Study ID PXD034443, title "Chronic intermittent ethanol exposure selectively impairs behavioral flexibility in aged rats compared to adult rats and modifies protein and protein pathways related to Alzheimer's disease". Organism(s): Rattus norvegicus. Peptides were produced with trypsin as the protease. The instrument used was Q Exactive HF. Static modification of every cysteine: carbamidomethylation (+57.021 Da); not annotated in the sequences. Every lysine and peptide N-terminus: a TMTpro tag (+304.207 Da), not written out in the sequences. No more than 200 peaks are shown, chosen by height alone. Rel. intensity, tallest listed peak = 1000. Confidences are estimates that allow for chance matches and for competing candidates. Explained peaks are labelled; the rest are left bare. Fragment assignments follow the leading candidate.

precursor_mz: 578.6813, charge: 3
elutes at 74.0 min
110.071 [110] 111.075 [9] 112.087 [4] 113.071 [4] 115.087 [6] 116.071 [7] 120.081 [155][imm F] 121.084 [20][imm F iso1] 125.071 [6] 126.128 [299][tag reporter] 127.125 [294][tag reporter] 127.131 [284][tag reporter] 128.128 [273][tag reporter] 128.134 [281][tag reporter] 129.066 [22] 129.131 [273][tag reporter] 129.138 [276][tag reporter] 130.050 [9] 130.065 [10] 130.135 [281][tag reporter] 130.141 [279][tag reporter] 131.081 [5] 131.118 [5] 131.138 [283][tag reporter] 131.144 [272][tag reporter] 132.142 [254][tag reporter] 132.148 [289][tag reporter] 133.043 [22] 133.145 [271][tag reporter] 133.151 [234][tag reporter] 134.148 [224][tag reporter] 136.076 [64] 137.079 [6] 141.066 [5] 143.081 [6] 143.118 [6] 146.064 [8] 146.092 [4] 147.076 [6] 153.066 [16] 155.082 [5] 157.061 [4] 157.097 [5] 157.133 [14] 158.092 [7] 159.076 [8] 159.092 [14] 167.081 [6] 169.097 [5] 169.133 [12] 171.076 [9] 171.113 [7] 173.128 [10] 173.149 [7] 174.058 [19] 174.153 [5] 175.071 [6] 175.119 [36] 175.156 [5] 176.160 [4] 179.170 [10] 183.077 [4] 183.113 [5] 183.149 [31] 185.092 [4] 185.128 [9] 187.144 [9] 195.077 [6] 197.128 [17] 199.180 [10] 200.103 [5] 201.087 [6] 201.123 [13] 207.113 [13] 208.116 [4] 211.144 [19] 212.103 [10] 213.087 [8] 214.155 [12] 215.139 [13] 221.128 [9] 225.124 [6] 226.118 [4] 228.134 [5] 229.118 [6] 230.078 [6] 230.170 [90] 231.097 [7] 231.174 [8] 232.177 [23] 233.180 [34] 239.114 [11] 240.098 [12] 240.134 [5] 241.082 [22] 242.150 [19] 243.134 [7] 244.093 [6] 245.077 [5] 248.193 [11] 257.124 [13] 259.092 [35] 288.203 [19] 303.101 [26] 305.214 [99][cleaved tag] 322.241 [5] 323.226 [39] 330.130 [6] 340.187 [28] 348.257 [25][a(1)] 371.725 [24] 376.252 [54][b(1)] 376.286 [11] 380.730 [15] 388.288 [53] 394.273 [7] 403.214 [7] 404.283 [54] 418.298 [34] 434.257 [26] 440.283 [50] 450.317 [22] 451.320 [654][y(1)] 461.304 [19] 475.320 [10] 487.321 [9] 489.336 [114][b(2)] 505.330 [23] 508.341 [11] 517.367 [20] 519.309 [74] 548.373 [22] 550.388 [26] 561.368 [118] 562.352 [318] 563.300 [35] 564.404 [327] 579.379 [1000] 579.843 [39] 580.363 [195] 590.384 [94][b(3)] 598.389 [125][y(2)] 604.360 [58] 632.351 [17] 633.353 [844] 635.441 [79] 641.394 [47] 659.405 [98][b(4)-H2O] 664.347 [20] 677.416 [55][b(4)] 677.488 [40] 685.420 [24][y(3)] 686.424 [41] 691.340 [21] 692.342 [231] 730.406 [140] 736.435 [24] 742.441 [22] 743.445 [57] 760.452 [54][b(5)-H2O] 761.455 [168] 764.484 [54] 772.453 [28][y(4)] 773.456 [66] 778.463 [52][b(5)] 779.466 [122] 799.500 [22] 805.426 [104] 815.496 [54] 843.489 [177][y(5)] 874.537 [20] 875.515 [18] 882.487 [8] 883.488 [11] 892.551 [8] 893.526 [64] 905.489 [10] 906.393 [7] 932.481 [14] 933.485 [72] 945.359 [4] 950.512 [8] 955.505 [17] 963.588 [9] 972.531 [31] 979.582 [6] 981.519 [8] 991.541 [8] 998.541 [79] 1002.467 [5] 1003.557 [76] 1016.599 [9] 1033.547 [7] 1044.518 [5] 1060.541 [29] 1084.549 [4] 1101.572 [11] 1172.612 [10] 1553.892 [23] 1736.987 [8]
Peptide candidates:
1. AITSTLASSFK, 99%
Formula: C66[13C]14H134N14[15N]4O23; Mass error: +0.0 ppm; Matched intensity: 49%; Bond coverage: 10 of 10; Order taken from the database: none